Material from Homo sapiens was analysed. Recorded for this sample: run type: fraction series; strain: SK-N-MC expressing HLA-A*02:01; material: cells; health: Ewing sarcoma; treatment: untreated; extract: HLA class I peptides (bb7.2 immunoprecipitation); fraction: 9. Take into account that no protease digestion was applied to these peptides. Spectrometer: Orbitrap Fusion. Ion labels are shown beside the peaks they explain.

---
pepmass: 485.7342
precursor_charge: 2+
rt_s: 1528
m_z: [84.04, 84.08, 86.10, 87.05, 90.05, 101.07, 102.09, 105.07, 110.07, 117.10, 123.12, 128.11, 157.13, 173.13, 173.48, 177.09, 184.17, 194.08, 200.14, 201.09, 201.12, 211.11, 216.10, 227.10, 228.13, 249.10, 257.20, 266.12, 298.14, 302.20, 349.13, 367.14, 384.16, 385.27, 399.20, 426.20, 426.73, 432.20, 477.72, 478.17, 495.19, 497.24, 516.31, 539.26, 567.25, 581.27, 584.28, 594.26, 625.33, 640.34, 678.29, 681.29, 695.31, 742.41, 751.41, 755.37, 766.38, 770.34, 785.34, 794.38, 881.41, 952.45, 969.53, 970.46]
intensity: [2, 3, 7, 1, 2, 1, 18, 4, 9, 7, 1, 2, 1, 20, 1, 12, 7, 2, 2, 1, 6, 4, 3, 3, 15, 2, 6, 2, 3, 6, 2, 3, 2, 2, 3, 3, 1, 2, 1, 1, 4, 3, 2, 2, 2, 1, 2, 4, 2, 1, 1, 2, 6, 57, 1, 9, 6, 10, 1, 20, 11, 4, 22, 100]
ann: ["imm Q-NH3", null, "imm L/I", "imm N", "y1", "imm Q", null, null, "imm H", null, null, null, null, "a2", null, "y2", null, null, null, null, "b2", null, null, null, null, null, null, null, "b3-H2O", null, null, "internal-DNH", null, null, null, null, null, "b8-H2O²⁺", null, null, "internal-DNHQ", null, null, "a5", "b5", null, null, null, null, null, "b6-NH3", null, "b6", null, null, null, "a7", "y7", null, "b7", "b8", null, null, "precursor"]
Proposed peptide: SLDNHQVSA (0.98)
Modifications: none | Molecular formula: C39H63N13O16 | Calculated monoisotopic mass: 969.4516 Da | Explained intensity: 51% | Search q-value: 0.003 | Source protein: Pre-mRNA-processing factor 17 (CDC40, O60508) | Protein positions: 142-150 | Order not shown by the fragments: S1-L2, D3-H5